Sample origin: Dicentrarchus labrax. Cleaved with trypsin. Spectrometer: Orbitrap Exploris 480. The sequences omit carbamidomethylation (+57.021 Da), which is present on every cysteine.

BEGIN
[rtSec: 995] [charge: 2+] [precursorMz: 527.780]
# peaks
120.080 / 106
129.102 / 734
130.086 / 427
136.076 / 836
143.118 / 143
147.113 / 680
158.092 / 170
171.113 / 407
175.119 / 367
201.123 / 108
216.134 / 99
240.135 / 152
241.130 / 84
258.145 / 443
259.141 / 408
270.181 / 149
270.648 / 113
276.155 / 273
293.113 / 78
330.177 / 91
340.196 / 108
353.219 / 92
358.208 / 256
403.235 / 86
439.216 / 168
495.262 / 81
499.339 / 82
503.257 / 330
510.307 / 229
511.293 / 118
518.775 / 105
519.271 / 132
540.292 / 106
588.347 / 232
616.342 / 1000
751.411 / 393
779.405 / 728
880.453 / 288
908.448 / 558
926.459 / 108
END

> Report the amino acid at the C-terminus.
Residue: lysine (K).

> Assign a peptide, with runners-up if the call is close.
{"RSSTALYEK": "99%"}

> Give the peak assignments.
147.113  y1 +K
276.155  y2 +E
439.216  y3 +Y
503.257  b5
616.342  b6 +L
779.405  b7 +Y
908.448  b8 +E
129.102  y1-H2O
130.086  y1-NH3
258.145  y2-H2O
588.347  a6
751.411  a7
880.453  a8
518.775  parent-H2O^2
519.271  parent-NH3^2
293.113  internal YE
136.076  immonium Y

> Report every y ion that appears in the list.
y1, y2 and y3.

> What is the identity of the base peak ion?
The signal at m/z 616.342 corresponds to b6, namely the first 6 residues (RSSTAL), charge 1+.

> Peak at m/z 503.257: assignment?
At m/z 503.257: b5, corresponding to the first 5 residues (RSSTA), charge 1+.

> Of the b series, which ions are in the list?
b5, b6, b7 and b8.